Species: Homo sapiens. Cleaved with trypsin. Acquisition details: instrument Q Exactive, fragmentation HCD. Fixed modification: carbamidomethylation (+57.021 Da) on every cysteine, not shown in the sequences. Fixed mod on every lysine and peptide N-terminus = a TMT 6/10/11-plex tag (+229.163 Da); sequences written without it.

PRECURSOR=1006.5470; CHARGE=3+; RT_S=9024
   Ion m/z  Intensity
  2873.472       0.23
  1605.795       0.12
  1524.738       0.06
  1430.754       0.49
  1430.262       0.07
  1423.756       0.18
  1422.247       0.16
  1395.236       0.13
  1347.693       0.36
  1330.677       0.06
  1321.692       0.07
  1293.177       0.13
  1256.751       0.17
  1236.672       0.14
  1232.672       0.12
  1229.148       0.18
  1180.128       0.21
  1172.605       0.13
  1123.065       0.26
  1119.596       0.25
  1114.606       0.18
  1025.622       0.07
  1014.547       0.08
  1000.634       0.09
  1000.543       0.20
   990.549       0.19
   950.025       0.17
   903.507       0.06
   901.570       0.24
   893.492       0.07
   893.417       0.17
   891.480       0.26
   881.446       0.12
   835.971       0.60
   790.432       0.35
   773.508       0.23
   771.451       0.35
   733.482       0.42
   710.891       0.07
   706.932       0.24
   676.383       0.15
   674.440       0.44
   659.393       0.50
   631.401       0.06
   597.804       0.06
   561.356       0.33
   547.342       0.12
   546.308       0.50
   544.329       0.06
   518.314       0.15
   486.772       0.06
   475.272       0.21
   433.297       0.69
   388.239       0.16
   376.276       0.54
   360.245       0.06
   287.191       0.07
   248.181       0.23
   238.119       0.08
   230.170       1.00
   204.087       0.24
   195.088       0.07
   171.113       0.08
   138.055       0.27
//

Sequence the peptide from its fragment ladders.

For the precursor at m/z 1006.5470 in charge state 3+, the neutral mass is 3016.619 Da.

y series | from C-terminus | start H2O + H+ (19.018):
y1 376.276: +357.258 = K(+229.16)
y2 433.297: +57.021 = G
y3 561.356: +128.059 = Q
y4 674.440: +113.084 = L/I
y5 773.508: +99.068 = V
y6 901.570: +128.062 = Q
y7 1000.634: +99.064 = V
y ion 1256.751: +256.117 = tentatively Q + Q
What is left from the last y ion to MH+: 1760.88 = unidentified residues

From the N-terminus, the b series, with one proton (1.007) as its origin:
b1 287.191: +286.184 = G with the terminal +229.16
b2 388.239: +101.048 = T
b3 475.272: +87.033 = S
b4 546.308: +71.036 = A
b5 659.393: +113.085 = L/I
b6 790.432: +131.039 = M
b7 891.480: +101.048 = T
b8 990.549: +99.069 = V
b9 1119.596: +129.047 = E
b10 1232.672: +113.076 = L/I
b11 1347.693: +115.021 = D
b13 1605.795: +258.102 = tentatively E + E

Joining the ladders at b 1605.795 and y 1256.751: 156.09 = R

That gives GTSALMTVELD[258.102]R[256.117]VQVLQGK; these steps do not settle the rest. I and L are not distinguished.

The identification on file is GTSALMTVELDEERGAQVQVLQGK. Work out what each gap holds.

258.102: EE, 258.085 by calculation
256.117: GAQ, 256.117 by calculation
Total: 3016.627 Da calculated, 3016.619 Da from the precursor.

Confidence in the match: 99%
Annotated peaks: intact tag (230.17), b1 (287.19), a2 (360.25), y1 (376.28), b2 (388.24), y2 (433.30), b3 (475.27), a4 (518.31), y3-NH3 (544.33), b4 (546.31), y3 (561.36), a5 (631.40), b5 (659.39), y4 (674.44), y11^2+ (706.93), y12^2+ (771.45), y5 (773.51), b6 (790.43), y13^2+ (835.97), b14^2+ (881.45), b7 (891.48), y14^2+ (893.49), y6 (901.57), y15^2+ (950.03), b8 (990.55), p-H2O^3+ (1000.54), y7 (1000.63), y16^2+ (1014.55), y18^2+ (1114.61), b9 (1119.60), b19^2+ (1123.07), b20^2+ (1172.61), y19^2+ (1180.13), b21^2+ (1229.15), b10 (1232.67), y20^2+ (1236.67), y10 (1256.75), b22^2+ (1293.18), b23^2+ (1321.69), b11 (1347.69), b13 (1605.80)